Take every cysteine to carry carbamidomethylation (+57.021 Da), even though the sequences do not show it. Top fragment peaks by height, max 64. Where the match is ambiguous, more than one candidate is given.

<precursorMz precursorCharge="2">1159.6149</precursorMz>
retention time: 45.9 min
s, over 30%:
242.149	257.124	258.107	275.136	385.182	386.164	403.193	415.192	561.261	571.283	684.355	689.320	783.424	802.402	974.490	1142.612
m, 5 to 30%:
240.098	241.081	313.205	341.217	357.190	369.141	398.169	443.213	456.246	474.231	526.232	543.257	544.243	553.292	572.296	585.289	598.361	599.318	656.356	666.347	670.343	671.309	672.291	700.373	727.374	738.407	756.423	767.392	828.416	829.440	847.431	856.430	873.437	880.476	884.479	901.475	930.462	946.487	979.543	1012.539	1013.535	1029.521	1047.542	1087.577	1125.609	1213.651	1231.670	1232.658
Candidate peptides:
- GALVDDIVYTIALTAIQSAQQQ, probability 99%
PTMs: none | Chemical formula: C102H168N26O35 | Calculated mass: 2317.2165 Da | Precursor mass error: -0.6 ppm | Intensity explained: 70% | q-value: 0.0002 | Organism: Escherichia coli | Observed mass: 2317.215 Da | Order not fixed by the main ion series: G1-L3, D6-I7, I11-A12
Peaks accounted for:
mz,ion
257.124,y_2-H2O
689.320,y_6
275.136,y_2
684.355,b_7
258.107,y_2-NH3
783.424,b_8
561.261,y_5
385.182,y_3-H2O
403.193,y_3
415.192,internal QSAQ
974.490,y_9
386.164,y_3-NH3
802.402,y_7
1142.612,b_11-H2O
242.149,b_3
873.437,y_8
1029.521,b_10-H2O
1231.670,b_12
443.213,internal LVDD
1047.542,b_10
671.309,y_6-H2O
474.231,y_4
341.217,b_4
946.487,b_9
672.291,y_6-NH3
1213.651,b_12-H2O
1087.577,y_10
656.356,a_7
544.243,y_5-NH3
856.430,y_8-NH3
666.347,b_7-H2O
456.246,b_5
543.257,y_5-H2O

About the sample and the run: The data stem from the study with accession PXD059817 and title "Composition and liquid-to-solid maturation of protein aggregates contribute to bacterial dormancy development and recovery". The sample originates from Escherichia coli. Sample conditions: material: cells; extract: insoluble protein aggregates (detergent-washed pellet). Enzyme used for proteolysis: trypsin. Spectra from Q Exactive HF.